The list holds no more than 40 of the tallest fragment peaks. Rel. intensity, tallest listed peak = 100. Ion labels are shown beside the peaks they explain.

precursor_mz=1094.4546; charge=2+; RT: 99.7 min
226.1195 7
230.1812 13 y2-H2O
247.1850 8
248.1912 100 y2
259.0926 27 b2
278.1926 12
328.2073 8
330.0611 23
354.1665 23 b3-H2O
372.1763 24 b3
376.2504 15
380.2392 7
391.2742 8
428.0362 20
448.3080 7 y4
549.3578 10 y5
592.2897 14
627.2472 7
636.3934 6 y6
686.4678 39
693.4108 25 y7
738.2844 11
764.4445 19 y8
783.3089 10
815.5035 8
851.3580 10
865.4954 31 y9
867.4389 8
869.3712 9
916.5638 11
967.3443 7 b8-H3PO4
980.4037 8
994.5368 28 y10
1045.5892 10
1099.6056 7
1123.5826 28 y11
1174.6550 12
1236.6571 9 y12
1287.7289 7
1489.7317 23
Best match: EELMS[Phospho]S[Phospho]DLEETAGSTSIPK[Label:2H(4)] (prob. 0.99)
Elemental formula: C83H136[2H]4N20O42P2S
Calculated monoisotopic mass: 2186.8881 Da
Precursor mass error: +3.0 ppm
Species: Homo sapiens
Order not fixed by the main ion series: M4-D7, S16-I17, P18-K19

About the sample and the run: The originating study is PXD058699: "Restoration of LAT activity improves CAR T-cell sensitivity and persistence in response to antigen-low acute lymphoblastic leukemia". The specimen is from Homo sapiens. Experimental condition: strain: Jurkat (CD22BBz CAR clone) co-incubated with NALM6; material: cells; time: 15 min co-incubation; extract: phosphopeptides (TiO2 and Fe-NTA enrichment); fraction: high pH fraction 6. The digesting enzyme was trypsin. Fragment spectra were generated by HCD and measured on Q Exactive HF-X.